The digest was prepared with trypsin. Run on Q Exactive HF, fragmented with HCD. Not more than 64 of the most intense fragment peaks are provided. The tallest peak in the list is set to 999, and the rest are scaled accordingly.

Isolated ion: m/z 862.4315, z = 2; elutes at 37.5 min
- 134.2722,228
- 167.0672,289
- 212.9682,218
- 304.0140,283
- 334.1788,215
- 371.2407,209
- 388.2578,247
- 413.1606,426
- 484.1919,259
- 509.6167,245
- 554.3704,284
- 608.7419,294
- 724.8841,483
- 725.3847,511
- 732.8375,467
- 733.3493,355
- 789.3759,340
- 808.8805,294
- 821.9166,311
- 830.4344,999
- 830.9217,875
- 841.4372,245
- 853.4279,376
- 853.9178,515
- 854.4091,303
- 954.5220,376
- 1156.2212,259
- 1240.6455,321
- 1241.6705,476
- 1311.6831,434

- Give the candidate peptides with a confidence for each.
  M(ox)QHATGQLSQTHQLK
Estimated confidence: 99%

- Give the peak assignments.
  - y3, 388.2578
- y7, 841.4372
- y8, 954.5220
- y11, 1240.6455
- y12, 1311.6831
- y13^2+, 724.8841
- b3, 413.1606
- b4, 484.1919
- b13^2+, 732.8375
- b14^2+, 789.3759
- precursor-H2O^2+, 853.4279
- precursor-NH3^2+, 853.9178
- y13^2+ iso1, 725.3847

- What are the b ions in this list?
  b3, b4, b13 and b14.

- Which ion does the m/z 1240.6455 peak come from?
  It is y11 at m/z 1240.6455: the last 11 residues (TGQLSQTHQLK), charge 1+.

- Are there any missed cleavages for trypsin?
  No site was missed.